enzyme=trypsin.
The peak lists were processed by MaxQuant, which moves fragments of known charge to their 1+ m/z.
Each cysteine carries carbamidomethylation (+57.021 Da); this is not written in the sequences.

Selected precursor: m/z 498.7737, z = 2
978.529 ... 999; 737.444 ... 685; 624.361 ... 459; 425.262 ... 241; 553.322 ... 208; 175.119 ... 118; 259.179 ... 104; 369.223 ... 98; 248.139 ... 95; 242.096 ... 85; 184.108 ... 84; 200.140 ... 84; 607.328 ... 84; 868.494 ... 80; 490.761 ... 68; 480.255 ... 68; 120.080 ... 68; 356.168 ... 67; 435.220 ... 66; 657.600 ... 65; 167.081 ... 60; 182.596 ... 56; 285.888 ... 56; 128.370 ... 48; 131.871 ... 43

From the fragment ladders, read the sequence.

The precursor, m/z 498.7737 with charge state 2+, has neutral mass 995.533 Da.

y ions: C-terminus first, starting mass water plus a proton (19.018):
y1 175.119: +156.101 = R
y3 425.262: +250.143 = possibly H + L/I (order not shown)
y4 553.322: +128.060 = Q
y5 624.361: +71.039 = A
y6 737.444: +113.083 = L/I
y7 868.494: +131.050 = M
Final y -> MH+: 128.05 = Q

These singly charged ions give only part of the sequence: QMLAQ(250.143 Da)R. L stands for leucine or isoleucine, which have the same mass.

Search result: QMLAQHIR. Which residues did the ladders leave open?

The gap of 250.143 is HI, calculated 250.143.
The peptide's calculated mass is 995.533 Da.

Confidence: 99%
Interpreted peaks: y1 (175.119); b2-H2O (242.096); b3-NH3 (356.168); y6++ (369.223); y3 (425.262); y4 (553.322); y5-NH3 (607.328); y5 (624.361); y6 (737.444); y7 (868.494)